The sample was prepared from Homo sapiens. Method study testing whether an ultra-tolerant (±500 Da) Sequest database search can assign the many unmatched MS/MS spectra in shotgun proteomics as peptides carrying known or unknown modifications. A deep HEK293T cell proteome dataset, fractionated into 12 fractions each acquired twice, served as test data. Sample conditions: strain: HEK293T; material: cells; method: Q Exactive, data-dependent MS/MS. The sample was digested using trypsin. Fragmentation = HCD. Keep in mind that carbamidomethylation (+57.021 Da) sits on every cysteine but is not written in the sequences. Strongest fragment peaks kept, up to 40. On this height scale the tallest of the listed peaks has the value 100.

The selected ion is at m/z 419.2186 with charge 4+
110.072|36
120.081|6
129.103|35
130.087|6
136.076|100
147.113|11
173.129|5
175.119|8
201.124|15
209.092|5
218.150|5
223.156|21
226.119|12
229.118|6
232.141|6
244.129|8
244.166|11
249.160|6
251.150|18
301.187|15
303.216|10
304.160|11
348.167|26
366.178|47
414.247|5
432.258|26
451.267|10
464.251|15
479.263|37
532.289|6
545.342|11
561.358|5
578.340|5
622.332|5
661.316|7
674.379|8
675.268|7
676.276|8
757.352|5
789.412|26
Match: HIDLYDKDEIERK
Confidence: confident
Chemical formula: C73H116N20O25; Monoisotopic mass: 1672.8420 Da; Error: +1.9 ppm; Matched intensity: 76%; Backbone bonds with an ion: 10 of 12; Organism: Homo sapiens
Ion assignments:
110.072|36 <immonium H>
120.081|6 <?>
129.103|35 <y1-H2O>
130.087|6 <y1-NH3>
136.076|100 <immonium Y>
147.113|11 <y1>
173.129|5 <?>
175.119|8 <?>
201.124|15 <int ID-CO>
209.092|5 <?>
218.150|5 <?>
223.156|21 <a2>
226.119|12 <?>
229.118|6 <int ID>
232.141|6 <?>
244.129|8 <int DK>
244.166|11 <?>
249.160|6 <?>
251.150|18 <b2>
301.187|15 <?>
303.216|10 <y2>
304.160|11 <?>
348.167|26 <b3-H2O>
366.178|47 <b3>
414.247|5 <y3-H2O>
432.258|26 <y3>
451.267|10 <a4>
464.251|15 <?>
479.263|37 <b4>
532.289|6 <?>
545.342|11 <y4>
561.358|5 <?>
578.340|5 <?>
622.332|5 <?>
661.316|7 <?>
674.379|8 <y5>
675.268|7 <?>
676.276|8 <?>
757.352|5 <b6>
789.412|26 <y6>